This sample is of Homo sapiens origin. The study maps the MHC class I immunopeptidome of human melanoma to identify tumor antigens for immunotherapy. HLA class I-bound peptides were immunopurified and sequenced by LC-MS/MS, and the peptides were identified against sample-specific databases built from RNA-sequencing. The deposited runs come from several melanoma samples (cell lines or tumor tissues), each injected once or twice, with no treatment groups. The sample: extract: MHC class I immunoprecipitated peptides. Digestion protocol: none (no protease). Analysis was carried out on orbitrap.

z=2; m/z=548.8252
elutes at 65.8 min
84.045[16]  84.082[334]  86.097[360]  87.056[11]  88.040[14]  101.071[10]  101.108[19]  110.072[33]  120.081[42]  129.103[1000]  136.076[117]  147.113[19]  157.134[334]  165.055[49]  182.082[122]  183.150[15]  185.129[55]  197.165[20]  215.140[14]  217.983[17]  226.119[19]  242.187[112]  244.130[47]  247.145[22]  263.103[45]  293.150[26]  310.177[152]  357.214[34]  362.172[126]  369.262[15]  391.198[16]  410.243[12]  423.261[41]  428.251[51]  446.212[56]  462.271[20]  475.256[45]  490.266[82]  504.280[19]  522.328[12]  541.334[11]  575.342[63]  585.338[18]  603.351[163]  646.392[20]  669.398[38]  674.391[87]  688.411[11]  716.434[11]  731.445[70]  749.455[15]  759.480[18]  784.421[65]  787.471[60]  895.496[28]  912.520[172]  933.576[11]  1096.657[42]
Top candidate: AIKDFVLKY (very high, 99%)
Modifications: none | Formula: C54H85N11O13 | Precursor error: +2.7 ppm | Intensity explained: 56% | Source protein: Protein disulfide-isomerase A4 (PDIA4, P13667) | Position in protein: 384-392 | Protein's organism: Homo sapiens | Neutral mass: 1095.636 Da | Order not shown by the fragments: A1-I2
Explained peaks:
84.08	imm K-NH3
86.10	imm L/I
88.04	imm D
101.11	imm K
120.08	imm F
136.08	imm Y
157.13	a2
182.08	y1
185.13	b2
293.15	y2-NH3
310.18	y2
357.21	internal IKD
362.17	internal DFV
391.20	internal KDF
410.24	b4-H2O
423.26	y3
428.25	b4
475.26	internal DFVL
490.27	internal KDFV
504.28	internal IKDF
522.33	y4
646.39	a6
669.40	y5
674.39	b6
759.48	a7
784.42	y6
787.47	b7
895.50	y7-NH3
912.52	y7